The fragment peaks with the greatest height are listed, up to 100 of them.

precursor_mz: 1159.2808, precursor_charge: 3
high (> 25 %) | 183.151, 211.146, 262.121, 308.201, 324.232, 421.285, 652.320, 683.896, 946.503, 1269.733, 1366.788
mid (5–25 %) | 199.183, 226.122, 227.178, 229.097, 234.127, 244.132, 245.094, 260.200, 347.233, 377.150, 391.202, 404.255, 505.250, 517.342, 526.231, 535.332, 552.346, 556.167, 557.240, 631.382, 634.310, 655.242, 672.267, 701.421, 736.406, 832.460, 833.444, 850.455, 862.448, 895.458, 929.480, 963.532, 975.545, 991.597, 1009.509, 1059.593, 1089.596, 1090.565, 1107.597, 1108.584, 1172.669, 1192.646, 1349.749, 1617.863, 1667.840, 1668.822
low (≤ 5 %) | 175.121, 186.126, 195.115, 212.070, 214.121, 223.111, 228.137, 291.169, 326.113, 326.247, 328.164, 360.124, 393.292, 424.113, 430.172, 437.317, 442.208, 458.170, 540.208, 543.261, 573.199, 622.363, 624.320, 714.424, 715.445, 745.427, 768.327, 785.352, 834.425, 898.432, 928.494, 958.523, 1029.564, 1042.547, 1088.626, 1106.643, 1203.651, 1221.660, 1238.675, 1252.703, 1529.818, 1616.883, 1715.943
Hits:
#1 NFDKFPLLLDDNNNVVSYPPIINSNNIGSLK isolated at M+1 (45%)
#2 NFDKFPLLLDDNNN(deam)VVSYPPIINSNNIGSLK (15%)
#3 NFDKFPLLLDDNN(deam)NVVSYPPIINSNNIGSLK (15%)
#4 NFDKFPLLLDDN(deam)NNVVSYPPIINSNNIGSLK (15%)
Precursor neutral mass: 3474.821 Da (M+1 peak)
What each peak is (first sequence): 1366.79: y13, 652.32: b5, 946.50: y9, 183.15: internal PL-CO, 683.90: y13++, 211.15: internal PL, 324.23: internal PLL, 262.12: b2, 1269.73: y12, 308.20: internal PPI, 421.29: internal PPII, 1059.59: y10, 404.26: y4, 234.13: a2, 832.46: y8, 227.18: internal LL, 975.55: b8, 1349.75: y13-NH3, 634.31: b5-H2O, 535.33: internal PPIIN, 229.10: internal NN, 199.18: internal LL-CO, 391.20: internal FDK, 929.48: y9-NH3, 244.13: internal DK, 631.38: y6, 505.25: b4, 377.15: b3, 862.45: b7, 1172.67: y11, 1617.86: y15 isotope, 260.20: y2, 347.23: y3, 552.35: internal PLLLD, 517.34: y5, 245.09: b2-NH3, 745.43: y7, 624.32: a5, 214.12: internal NV, 958.52: b8-NH3, 1252.70: y12-NH3, 430.17: internal NSNN, 437.32: internal PLLL, 1616.88: y15, 195.12: internal PP, 442.21: internal NNNV, 458.17: internal DNNN, 1088.63: b9, 186.13: internal NV-CO, 622.36: internal PPIINS, 360.12: b3-NH3, 1203.65: b10, 228.14: internal IN, 928.49: y9-H2O, 328.16: internal NNV, 1715.94: y16

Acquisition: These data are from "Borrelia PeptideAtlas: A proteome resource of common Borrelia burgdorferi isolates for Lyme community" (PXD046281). The specimen is from Borreliella burgdorferi.